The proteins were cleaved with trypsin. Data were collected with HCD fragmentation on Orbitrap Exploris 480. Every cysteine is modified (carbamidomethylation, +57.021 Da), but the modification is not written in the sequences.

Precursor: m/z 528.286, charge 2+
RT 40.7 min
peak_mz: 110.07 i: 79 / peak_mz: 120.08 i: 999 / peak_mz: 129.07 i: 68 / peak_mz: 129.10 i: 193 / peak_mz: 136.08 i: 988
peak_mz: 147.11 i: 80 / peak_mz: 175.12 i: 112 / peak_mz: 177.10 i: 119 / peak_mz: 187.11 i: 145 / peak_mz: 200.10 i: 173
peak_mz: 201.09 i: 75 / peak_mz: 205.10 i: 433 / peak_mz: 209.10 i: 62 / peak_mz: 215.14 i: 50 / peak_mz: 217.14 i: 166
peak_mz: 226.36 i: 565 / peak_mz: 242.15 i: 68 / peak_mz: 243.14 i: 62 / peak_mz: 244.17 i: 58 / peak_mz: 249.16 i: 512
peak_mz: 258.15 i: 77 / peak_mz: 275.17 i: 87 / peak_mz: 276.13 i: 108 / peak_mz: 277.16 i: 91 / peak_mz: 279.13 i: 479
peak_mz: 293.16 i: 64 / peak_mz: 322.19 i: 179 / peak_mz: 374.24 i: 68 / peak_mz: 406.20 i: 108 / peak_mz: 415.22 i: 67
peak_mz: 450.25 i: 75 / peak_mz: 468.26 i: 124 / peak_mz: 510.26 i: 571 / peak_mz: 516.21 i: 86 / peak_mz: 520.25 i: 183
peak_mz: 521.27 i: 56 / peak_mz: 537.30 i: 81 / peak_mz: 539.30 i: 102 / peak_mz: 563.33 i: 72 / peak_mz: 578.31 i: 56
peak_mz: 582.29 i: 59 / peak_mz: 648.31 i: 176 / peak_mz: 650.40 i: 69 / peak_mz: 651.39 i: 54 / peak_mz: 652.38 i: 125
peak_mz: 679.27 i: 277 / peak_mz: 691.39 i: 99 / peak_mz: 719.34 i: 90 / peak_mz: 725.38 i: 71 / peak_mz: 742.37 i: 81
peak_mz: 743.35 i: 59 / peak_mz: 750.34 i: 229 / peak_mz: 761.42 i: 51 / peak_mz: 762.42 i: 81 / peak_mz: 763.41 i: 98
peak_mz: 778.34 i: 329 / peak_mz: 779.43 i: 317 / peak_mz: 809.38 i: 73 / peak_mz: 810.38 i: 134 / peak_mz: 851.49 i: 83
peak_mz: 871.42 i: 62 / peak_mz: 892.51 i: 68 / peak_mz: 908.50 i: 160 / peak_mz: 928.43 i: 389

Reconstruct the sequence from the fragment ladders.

At charge 2+, a precursor m/z of 528.286 gives a neutral mass of 1054.557 Da.

y ladder, starting at 19.018 for water plus a proton, read from the C-terminus:
y(n) 468.26: +449.24 = an unread stretch
y(n) 539.30: +71.04 = A
y(n) 652.38: +113.08 = L/I
y(n) 851.49: +199.11 = a gap, perhaps A + Q
y(n) 908.50: +57.01 = G
The whole peptide (MH+) lies 147.06 above the last y ion, matching F

b ions, from the N-terminus, starting at a proton (1.007):
b2 205.10: +204.09 = a gap, perhaps F + G
b3 276.13: +71.03 = A
b(n) 725.38: +449.25 = an unread stretch
Remainder from the last b ion to MH+ minus water: 312.17 = an unread stretch

Given the precursor mass, the b ion at 276.13 and the y ion at 652.38 break bonds that are 128.06 apart: Q
Given the precursor mass, the b ion at 725.38 and the y ion at 468.26 break bonds that are 137.07 apart: H

That gives FGAQLAH[312.17 Da]; these steps do not settle the rest. Each L may be isoleucine.

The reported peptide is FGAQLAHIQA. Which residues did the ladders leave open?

312.17: IQA, 312.180 by calculation
Total: 1054.556 Da calculated, 1054.557 Da from the precursor.

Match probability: 0.99
Peak identities: 110.07 = imm. H | 120.08 = imm. F | 177.10 = a2 | 200.10 = y2-H2O | 201.09 = y2-NH3 | 205.10 = b2 | 276.13 = b3 | 322.19 = int(LAH) | 450.25 = y4-H2O | 468.26 = y4 | 539.30 = y5 | 652.38 = y6 | 725.38 = b7 | 763.41 = y7-NH3 | 851.49 = y8 | 908.50 = y9